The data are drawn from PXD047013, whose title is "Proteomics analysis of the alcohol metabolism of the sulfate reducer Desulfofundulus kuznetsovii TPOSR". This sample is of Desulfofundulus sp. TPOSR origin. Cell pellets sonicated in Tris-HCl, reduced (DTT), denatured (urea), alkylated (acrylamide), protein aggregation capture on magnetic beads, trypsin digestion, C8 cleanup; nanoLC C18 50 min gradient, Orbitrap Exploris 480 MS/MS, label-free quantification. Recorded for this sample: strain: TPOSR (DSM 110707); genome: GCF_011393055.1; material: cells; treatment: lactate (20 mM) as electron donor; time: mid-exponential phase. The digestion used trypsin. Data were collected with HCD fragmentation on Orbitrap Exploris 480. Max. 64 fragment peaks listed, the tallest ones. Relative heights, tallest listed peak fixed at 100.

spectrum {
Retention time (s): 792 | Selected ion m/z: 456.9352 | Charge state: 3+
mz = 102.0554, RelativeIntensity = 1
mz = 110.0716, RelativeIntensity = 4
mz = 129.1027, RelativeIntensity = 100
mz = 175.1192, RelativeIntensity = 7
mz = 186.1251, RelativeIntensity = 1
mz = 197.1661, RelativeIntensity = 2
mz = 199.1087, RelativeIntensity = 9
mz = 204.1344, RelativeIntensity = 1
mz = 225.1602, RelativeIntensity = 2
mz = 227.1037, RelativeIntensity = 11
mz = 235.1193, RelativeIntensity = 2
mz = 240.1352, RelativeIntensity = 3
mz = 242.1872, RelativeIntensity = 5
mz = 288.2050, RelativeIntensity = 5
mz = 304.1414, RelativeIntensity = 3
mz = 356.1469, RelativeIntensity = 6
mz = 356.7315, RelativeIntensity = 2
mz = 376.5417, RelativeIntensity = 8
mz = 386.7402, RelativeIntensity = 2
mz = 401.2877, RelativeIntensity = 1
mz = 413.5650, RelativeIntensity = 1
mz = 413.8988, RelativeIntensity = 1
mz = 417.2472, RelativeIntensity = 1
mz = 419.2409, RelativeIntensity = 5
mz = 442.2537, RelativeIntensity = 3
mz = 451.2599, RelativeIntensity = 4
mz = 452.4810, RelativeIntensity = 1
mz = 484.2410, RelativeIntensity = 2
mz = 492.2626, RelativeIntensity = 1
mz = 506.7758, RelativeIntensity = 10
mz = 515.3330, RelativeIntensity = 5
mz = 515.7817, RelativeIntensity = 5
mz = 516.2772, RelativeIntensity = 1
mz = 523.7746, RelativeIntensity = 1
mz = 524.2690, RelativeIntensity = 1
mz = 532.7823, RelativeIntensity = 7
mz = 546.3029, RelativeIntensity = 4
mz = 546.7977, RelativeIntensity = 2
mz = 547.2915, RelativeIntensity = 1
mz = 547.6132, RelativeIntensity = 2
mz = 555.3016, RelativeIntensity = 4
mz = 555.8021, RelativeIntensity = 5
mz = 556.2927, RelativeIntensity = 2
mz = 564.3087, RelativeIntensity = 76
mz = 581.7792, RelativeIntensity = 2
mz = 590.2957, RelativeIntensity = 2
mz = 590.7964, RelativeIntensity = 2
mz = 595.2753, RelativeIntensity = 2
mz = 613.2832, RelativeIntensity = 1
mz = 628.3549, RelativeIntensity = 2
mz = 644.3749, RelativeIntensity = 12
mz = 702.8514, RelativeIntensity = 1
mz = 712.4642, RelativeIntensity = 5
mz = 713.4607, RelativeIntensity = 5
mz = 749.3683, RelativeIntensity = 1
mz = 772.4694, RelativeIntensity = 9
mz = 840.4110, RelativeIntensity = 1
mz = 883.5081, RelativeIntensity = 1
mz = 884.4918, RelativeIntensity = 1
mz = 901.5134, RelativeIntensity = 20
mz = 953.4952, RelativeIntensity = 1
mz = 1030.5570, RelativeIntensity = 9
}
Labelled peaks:
* 175.1192 = y1
* 288.2050 = y2
* 401.2877 = y3
* 515.3330 = y4
* 644.3749 = y5
* 772.4694 = y6
* 386.7402 = y6++
* 901.5134 = y7
* 451.2599 = y7++
* 1030.5570 = y8
* 515.7817 = y8++
* 564.3087 = y9++
* 376.5417 = y9+++
* 628.3549 = y10++
* 419.2409 = y10+++
* 242.1872 = b2
* 883.5081 = y7-H2O
* 884.4918 = y7-NH3
* 442.2537 = y7-H2O++
* 506.7758 = y8-H2O++
* 555.3016 = y9-H2O++
* 225.1602 = b2-NH3
* 532.7823 = b9-NH3++
* 199.1087 = int. PE-CO
* 227.1037 = int. PE
* 356.1469 = int. PEE
* 484.2410 = int. KPEE
* 613.2832 = int. PEEKE
* 102.0554 = E immonium
* 555.8021 = y9-H2O++ isotope
Candidate sequences:
#1 LKPEEKENLLR (99%)
Theoretical neutral mass: 1367.7773 Da; Precursor mass error: +4.7 ppm; Explained intensity: 60%; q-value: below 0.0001; Protein match: Succinate dehydrogenase / fumarate reductase flavoprotein subunit (SAMN02745219_03089, A0A1M6L904); Neutral mass: 1367.784 Da; Order not fixed by the main ion series: none